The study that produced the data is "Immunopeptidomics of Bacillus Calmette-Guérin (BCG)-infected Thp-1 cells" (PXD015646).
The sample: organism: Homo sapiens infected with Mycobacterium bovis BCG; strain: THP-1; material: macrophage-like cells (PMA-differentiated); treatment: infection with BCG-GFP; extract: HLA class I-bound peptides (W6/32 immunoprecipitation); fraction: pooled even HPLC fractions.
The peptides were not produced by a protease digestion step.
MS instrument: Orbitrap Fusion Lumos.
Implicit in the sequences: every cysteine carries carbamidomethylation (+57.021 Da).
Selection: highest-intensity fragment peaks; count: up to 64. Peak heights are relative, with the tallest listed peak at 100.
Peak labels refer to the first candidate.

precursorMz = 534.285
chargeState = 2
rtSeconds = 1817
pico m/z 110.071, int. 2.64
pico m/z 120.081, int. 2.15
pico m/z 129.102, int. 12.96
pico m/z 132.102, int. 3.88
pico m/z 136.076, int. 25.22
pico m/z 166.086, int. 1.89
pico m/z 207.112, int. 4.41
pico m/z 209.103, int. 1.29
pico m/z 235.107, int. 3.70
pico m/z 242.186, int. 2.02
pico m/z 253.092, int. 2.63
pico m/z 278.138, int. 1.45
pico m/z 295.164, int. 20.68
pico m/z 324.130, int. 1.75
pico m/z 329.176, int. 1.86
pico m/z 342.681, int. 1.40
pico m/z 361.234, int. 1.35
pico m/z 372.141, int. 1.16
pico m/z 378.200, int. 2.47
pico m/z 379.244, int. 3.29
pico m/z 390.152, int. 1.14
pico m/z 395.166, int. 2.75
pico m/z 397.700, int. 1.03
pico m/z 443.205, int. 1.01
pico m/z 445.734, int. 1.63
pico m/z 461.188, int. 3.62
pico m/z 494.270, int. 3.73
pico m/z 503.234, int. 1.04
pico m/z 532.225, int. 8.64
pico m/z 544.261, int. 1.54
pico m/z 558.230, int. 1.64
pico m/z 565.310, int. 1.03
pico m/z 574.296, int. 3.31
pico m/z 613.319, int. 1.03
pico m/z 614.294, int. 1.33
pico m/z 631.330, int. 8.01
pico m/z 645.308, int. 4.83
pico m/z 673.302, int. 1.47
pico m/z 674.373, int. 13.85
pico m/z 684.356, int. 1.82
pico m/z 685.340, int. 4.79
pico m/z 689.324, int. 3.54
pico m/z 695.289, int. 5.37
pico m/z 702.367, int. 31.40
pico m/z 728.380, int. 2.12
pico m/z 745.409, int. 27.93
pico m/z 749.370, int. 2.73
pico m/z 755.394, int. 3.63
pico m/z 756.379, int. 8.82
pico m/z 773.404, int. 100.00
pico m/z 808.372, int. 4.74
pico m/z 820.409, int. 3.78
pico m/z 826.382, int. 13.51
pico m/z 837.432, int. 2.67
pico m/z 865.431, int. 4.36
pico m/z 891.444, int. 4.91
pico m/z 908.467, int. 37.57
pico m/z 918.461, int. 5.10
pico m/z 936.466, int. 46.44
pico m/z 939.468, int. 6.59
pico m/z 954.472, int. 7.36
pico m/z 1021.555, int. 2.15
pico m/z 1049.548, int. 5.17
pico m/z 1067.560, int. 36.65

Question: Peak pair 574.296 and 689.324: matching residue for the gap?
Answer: Observed 115.028, residue mass 115.027, matched to aspartate (D).

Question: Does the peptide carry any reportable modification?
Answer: No, there is none to report.

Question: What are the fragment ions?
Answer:
* 132.10 = y1
* 295.16 = y2
* 574.30 = y5
* 689.32 = y6
* 826.38 = y7
* 939.47 = y8
* 242.19 = b2
* 379.24 = b3
* 494.27 = b4
* 631.33 = b5
* 702.37 = b6
* 773.40 = b7
* 936.47 = b8
* 808.37 = y7-H2O
* 361.23 = b3-H2O
* 613.32 = b5-H2O
* 684.36 = b6-H2O
* 685.34 = b6-NH3
* 342.68 = b6-H2O^2
* 755.39 = b7-H2O
* 756.38 = b7-NH3
* 378.20 = b7-H2O^2
* 918.46 = b8-H2O
* 674.37 = a6
* 745.41 = a7
* 908.47 = a8
* 1067.56 = parent
* 207.11 = int. AY-CO
* 209.10 = int. HA
* 235.11 = int. AY
* 253.09 = int. HD
* 324.13 = int. DHA
* 390.15 = int. HDH
* 395.17 = int. DHAA
* 443.21 = int. HAAY
* 461.19 = int. HDHA
* 503.23 = int. LHDH
* 110.07 = H immonium
* 136.08 = Y immonium

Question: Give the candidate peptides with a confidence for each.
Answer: KLHDHAAYL
Conf.: very strong

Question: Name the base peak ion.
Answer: Peak m/z 773.404 -> b7: the first 7 residues (KLHDHAA), charge 1+.

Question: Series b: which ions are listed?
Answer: b2, b3, b4, b5, b6, b7 and b8.

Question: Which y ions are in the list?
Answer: y1, y2, y5, y6, y7 and y8.

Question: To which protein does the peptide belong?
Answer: Putative STAG3-like protein 1 (STAG3L1, P0CL83, Homo sapiens), residues 154 to 162.